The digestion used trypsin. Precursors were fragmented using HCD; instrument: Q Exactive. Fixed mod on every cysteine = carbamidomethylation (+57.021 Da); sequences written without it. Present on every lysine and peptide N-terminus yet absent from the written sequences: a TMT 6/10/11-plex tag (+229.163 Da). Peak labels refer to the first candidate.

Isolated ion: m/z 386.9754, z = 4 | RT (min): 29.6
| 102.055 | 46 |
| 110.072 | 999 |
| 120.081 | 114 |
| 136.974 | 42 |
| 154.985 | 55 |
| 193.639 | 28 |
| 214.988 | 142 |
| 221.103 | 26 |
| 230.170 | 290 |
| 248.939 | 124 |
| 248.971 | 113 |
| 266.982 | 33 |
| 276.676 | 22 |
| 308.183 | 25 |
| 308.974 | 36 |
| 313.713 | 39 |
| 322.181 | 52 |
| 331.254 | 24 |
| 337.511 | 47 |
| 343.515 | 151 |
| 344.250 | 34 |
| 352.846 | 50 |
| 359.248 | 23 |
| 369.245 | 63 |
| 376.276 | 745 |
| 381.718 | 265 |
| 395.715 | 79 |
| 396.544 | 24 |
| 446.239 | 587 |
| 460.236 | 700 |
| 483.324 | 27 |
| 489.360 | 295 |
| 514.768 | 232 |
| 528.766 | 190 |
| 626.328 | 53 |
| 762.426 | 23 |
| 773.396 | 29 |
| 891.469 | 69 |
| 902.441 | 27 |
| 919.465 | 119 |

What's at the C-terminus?
It is lysine (K).

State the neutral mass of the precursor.
1543.872 Da, which is the difference m/z − 1.00728 multiplied by 4.

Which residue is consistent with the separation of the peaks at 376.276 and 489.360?
The gap is 113.084, which matches leucine or isoleucine (L/I), residue mass 113.084.

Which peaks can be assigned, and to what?
376.276 -> y1 | 489.360 -> y2 | 313.713 -> y3^2 | 193.639 -> b1^2 | 483.324 -> b2 | 322.181 -> b3^2 | 395.715 -> b4^2 | 919.465 -> b5 | 460.236 -> b5^2 | 528.766 -> b6^2 | 352.846 -> b6^3 | 359.248 -> y1-NH3 | 626.328 -> b3-NH3 | 773.396 -> b4-NH3 | 902.441 -> b5-NH3 | 891.469 -> a5 | 102.055 -> imm E | 110.072 -> imm H | 120.081 -> imm F | 230.170 -> tag ion

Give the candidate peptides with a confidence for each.
RPCFEHLK
How sure: high, 99%

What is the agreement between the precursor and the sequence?
Compared with the calculated m/z (386.9748), the error amounts to +1.7 ppm.

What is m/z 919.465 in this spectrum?
The peak at m/z 919.465 belongs to b5, i.e. the first 5 residues (RPCFE), charge 1+.